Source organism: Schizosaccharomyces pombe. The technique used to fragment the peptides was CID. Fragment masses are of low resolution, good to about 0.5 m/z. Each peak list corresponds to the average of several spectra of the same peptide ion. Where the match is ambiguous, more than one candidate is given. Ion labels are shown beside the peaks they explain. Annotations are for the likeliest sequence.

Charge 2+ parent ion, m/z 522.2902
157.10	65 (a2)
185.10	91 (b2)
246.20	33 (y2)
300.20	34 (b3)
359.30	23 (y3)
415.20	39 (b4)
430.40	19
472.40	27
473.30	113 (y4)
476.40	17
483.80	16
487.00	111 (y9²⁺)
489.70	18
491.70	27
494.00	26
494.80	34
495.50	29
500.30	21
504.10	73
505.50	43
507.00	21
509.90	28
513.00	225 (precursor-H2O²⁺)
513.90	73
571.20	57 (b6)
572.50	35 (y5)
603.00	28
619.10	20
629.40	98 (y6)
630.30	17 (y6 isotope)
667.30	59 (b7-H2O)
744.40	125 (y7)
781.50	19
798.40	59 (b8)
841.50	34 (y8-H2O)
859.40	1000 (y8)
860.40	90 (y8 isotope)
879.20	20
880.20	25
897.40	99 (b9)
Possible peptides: {"AIDDGVNIVK": "99%"}
Modifications: none; Share of listed intensity explained: 80%; Cleavages seen: 9 of 9; Source protein: Probable T-complex protein 1 subunit theta (cct8, P78921); Protein positions: 391-400